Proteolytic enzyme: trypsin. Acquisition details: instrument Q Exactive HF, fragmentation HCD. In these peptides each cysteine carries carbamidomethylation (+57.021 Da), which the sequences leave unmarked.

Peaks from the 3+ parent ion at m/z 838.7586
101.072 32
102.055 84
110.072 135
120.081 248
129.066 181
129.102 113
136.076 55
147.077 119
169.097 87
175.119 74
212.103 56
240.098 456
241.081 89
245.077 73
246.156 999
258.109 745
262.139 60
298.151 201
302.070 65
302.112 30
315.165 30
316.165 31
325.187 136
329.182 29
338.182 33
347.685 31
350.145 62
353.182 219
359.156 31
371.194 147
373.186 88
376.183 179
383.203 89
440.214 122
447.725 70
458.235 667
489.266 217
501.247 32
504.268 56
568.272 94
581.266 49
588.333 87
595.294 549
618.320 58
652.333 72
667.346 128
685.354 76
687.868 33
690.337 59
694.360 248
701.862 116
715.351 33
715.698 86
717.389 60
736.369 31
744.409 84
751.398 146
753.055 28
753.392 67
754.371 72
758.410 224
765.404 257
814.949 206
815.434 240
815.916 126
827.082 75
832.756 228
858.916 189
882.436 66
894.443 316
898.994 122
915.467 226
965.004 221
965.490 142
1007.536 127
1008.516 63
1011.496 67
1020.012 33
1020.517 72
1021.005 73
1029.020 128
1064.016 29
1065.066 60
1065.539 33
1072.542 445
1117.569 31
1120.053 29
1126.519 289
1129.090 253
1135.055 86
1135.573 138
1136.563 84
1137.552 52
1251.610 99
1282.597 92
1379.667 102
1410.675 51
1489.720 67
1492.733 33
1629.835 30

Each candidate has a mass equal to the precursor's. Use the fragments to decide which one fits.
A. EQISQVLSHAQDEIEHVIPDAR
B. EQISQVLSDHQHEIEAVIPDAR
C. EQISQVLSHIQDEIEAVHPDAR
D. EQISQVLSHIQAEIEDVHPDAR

C, which is EQISQVLSHIQDEIEAVHPDAR.

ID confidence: 99%
Fragment annotation: 101.07 is immonium Q, 102.06 is a1+, 110.07 is immonium H, 175.12 is y1+, 240.10 is b2-H2O+, 241.08 is b2-NH3+, 245.08 is int(DE), 246.16 is y2+, 258.11 is b2+, 298.15 is y5++, 315.17 is int(SQV), 329.18 is int(QIS), 338.18 is int(LSH), 347.69 is y6++, 350.15 is int(HPD), 353.18 is b3-H2O+, 371.19 is b3+, 383.20 is y7++, 440.21 is b4-H2O+, 447.73 is y8++, 458.24 is y4+, 504.27 is y9++, 568.27 is b5-H2O+, 595.29 is y5+, 667.35 is b6-H2O+, 685.35 is b6+, 690.34 is y12++, 694.36 is y6+, 753.06 is y20+++, 753.39 is y20+++ iso1, 754.37 is b13++, 765.40 is y7+, 832.76 is precursor-H2O+++, 858.92 is y15++, 894.44 is y8+, 915.47 is y16++, 965.00 is y17++, 1007.54 is y9+, 1020.01 is b18-H2O++, 1020.52 is b18-NH3++, 1029.02 is b18++, 1064.02 is y19-NH3++, 1072.54 is y19++, 1129.09 is y20++, 1135.06 is b20++, 1136.56 is y10+, 1251.61 is y11+, 1379.67 is y12+, 1489.72 is b13-H2O+, 1492.73 is y13+
Likely also present: KQFDVVEKDDVVILPAFGAGVDEMYVLNDK, 4+, precursor 839.18. Ions: 262.14 is y2+, 376.18 is y3+, 489.27 is y4+, 588.33 is y5+, 717.39 is b6+, 751.40 is y6+, 882.44 is y7+, 1282.60 is y11+